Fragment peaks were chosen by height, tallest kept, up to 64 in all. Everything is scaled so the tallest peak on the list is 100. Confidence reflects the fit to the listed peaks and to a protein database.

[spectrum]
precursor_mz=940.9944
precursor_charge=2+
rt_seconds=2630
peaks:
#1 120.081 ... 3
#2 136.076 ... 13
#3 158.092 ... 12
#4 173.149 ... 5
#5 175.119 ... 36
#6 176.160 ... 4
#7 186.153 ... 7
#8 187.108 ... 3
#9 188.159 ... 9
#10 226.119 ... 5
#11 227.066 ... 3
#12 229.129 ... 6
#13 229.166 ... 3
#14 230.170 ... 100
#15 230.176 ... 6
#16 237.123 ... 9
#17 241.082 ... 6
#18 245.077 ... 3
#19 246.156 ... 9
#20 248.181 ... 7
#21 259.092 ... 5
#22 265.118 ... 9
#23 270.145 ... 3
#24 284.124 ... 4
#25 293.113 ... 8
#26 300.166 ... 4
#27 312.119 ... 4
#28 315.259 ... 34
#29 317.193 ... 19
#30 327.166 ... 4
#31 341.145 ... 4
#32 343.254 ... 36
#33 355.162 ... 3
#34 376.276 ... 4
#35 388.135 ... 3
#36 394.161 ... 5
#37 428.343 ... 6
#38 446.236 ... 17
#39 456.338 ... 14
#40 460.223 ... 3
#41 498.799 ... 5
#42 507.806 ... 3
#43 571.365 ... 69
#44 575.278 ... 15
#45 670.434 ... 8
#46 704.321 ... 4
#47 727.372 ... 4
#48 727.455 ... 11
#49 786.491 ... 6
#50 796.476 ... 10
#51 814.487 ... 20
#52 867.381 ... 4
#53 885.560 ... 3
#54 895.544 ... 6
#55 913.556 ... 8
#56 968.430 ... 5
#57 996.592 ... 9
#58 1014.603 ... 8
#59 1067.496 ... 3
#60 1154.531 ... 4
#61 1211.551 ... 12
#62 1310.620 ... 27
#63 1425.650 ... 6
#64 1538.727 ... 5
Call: (tmt)-LLDVGSVTYEEEAAR
Probability correct: 0.99
Competing matches: -
Formula: C79[13C]4H134N19[15N]O29 | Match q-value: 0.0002 | Organism: Rattus norvegicus | Observed mass: 1879.974 Da
Peak identities:
mz,ion
230.170,intact tag
571.365,b3
175.119,y1
343.254,b1
315.259,a1
1310.620,y12
814.487,b6
317.193,y3
446.236,y4
575.278,y5
456.338,b2
136.076,immonium Y
1211.551,y11
158.092,y1-17
727.455,b5
796.476,b6-18
237.123,int TY-28
246.156,y2
265.118,int TY
996.592,b8-18
293.113,int YE
913.556,b7
670.434,b4
1014.603,b8
1425.650,y13
895.544,b7-18
229.129,y2-17
241.082,int EE-18
786.491,a6
428.343,a2
968.430,y8
1538.727,y14
259.092,int EE
394.161,int TYE
867.381,y7
1154.531,y10
300.166,y3-17
704.321,y6
388.135,int EEE
187.108,int SV
885.560,a7
1067.496,y9

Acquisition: The sample was taken from Rattus norvegicus. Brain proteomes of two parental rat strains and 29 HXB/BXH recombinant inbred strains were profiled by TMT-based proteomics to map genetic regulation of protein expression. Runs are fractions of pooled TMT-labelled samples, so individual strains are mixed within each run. Sample details: material: whole brain. The proteins underwent trypsin digestion. Instrument: Orbitrap Fusion, HCD.